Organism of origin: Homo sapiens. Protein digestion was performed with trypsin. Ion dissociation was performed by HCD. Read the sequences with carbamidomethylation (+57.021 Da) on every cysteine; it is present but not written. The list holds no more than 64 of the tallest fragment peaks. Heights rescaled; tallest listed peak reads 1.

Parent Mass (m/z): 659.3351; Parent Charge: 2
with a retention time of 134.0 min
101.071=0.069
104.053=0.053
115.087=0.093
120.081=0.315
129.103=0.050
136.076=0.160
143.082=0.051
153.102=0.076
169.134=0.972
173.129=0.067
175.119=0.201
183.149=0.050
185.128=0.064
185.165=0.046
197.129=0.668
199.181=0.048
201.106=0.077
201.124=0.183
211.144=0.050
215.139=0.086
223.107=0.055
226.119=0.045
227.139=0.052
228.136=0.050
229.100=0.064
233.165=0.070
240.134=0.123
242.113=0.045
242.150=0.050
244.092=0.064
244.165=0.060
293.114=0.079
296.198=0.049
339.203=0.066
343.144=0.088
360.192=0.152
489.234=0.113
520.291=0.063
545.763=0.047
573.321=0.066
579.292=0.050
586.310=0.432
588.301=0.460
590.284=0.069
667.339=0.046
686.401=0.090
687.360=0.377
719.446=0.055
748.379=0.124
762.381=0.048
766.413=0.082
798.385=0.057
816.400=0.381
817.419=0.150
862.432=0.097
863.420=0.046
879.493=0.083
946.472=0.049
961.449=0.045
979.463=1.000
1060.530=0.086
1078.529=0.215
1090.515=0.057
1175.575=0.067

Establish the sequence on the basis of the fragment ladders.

The precursor m/z of 659.3351 at charge 2+ translates to a neutral mass of 1316.656 Da.

y ladder as read from the C-terminus, with water plus a proton (19.018) as the base:
y1 175.119: +156.101 = R
y ion 586.310: +411.191 = an unassigned stretch
y ion 687.360: +101.050 = T
y ion 816.400: +129.040 = E
y ion 979.463: +163.063 = Y
y ion 1078.529: +99.066 = V
y ion 1175.575: +97.046 = P
The whole peptide (MH+) lies 142.09 above the last y ion, matching a gap consistent with A + A

b series read N-terminus first; origin at a proton (1.007):
b ion 143.082: +142.075 = a gap consistent with A + A
b ion 240.134: +97.052 = P
b ion 339.203: +99.069 = V

That gives [142.075 Da]PVYET[411.191 Da]R; these steps do not settle the rest.

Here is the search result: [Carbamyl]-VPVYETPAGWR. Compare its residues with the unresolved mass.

[Carbamyl]-V accounts for the 142.075 gap (calc. 142.074).
PAGW accounts for the 411.191 gap (calc. 411.191).
The peptide's calculated mass is 1316.651 Da.

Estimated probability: 99%
Fragment assignments:
115.087 a1
136.076 imm Y
143.082 b1
169.134 int(PV-CO)
175.119 y1
197.129 int(PV)
226.119 int(PAG)
240.134 b2
293.114 int(YE)
339.203 b3
360.192 int(PVY)
489.234 int(PVYE)
579.292 y10-H2O 2+
586.310 y5
588.301 y10 2+
590.284 int(PVYET)
687.360 y6
798.385 y7-H2O
816.400 y7
961.449 y8-H2O
979.463 y8
1060.530 y9-H2O
1078.529 y9
1175.575 y10